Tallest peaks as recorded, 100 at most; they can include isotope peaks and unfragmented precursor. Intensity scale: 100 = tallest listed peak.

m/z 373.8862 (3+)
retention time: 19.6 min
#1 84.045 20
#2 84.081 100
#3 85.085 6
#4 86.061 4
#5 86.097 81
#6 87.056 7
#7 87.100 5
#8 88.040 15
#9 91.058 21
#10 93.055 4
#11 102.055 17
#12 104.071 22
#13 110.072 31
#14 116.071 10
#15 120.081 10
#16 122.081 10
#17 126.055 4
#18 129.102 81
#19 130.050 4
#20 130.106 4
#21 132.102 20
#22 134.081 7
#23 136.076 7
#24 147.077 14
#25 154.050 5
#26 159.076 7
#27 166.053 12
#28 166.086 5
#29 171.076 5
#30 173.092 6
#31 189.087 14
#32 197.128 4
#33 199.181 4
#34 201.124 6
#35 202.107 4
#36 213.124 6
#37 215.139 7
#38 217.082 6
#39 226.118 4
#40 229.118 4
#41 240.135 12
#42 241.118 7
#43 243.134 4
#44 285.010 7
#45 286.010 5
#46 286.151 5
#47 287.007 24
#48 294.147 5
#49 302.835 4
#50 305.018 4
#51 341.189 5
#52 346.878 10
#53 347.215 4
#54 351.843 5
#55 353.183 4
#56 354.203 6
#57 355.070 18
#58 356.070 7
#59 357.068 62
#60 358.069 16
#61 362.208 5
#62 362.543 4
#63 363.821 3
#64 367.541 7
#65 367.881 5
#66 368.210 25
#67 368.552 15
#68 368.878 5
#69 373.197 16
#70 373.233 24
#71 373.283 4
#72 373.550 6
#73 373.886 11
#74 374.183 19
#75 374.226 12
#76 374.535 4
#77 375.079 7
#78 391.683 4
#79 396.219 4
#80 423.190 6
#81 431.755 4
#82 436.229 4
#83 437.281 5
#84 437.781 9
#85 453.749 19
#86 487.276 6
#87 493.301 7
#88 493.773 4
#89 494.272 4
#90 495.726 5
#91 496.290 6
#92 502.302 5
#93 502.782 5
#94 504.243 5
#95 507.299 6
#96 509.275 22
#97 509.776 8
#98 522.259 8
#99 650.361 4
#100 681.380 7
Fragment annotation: 166.053 is y1 | 294.147 is y2 | 423.190 is y3 | 522.259 is y4 | 431.755 is y7++ | 504.243 is y4-H2O | 487.276 is y8-H2O++ | 240.135 is b2-H2O | 241.118 is b2-NH3 | 354.203 is b3-NH3 | 367.881 is precursor-H2O+++ | 368.210 is precursor-NH3+++ | 373.886 is precursor+++ | 84.045 is Imm-E-H2O | 84.081 is Imm-K-NH3 | 86.097 is Imm-L/I | 102.055 is Imm-E | 85.085 is Imm-K-NH3 M+1 | 87.100 is Imm-L/I M+1
Likeliest peptide: KEIVKVEKM[+15.9949], 99%
Mods: oxidation on M9
Theoretical neutral mass: 1118.6369 Da
Precursor mass error: -0.1 ppm
Intensity explained: 30%
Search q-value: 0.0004
Source protein: von Willebrand factor A domain-containing protein 8 (VWA8, A3KMH1)
Residues: 374-382
Taxon: Homo sapiens
Neutral mass: 1118.637 Da

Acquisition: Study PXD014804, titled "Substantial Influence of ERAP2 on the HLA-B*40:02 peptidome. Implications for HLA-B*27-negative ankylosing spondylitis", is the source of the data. The biological source of the sample is Homo sapiens. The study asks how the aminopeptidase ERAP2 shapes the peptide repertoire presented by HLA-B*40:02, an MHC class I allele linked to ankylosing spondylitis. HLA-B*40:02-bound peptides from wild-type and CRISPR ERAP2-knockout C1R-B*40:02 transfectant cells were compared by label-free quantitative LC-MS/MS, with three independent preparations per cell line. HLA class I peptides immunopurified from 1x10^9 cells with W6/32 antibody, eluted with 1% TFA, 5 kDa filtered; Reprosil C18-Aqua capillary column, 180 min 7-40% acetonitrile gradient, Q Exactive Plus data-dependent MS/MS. Sample preparation did not include digestion with a protease. Tandem mass spectra were obtained by HCD.